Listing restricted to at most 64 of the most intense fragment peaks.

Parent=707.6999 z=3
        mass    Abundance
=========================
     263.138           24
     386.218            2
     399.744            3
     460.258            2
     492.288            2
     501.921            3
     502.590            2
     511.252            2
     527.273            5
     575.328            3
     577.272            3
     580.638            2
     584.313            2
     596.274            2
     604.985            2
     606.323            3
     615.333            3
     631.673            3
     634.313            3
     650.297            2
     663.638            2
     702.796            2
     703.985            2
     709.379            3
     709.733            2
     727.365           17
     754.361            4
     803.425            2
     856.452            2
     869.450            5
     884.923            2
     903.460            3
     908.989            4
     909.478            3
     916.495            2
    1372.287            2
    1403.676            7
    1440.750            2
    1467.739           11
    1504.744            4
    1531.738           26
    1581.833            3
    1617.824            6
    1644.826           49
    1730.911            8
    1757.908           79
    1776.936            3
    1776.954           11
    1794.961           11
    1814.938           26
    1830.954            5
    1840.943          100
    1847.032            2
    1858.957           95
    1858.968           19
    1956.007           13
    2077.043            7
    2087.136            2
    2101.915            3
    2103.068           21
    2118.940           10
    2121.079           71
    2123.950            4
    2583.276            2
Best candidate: EREQNVLHM[Oxidation]LHQILTPF (90%)
Mods: oxidation on M9
Formula: C94H149N27O27S
Calculated mass: 2120.0837 Da
Share of listed intensity explained: 69%
Backbone bonds with an ion: 8 of 16
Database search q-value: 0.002
Source protein: Lymphocyte-specific helicase (Hells, Q60848)
Position in protein: 414-430
Species: Mus musculus
Precursor neutral mass: 2120.078 Da
Termini: one end was not made by the enzyme
Identified fragments:
- y2, 263.138
- b7, 869.450
- b9^2, 577.272
- b11, 1403.676
- b12, 1531.738
- b13, 1644.826
- b14, 1757.908
- b15, 1858.957
- b16, 1956.007
- y15-H2O^2, 909.478
- b12-CH4SO, 1467.739
- b15-CH4SO, 1794.961
- b15-H2O, 1840.943
- a15, 1830.954
- precursor, 2121.079
- int(LHQI), 492.288

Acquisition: Sample from Mus musculus. Experimental condition: treatment: proximity-dependent biotinylation of Lima1 interactors; extract: anti-biotin antibody enrichment of biotinylated peptides. Enzyme used for proteolysis: trypsin. The instrument used was timsTOF Pro. The peak lists were processed by MaxQuant, which moves fragments of known charge to their 1+ m/z.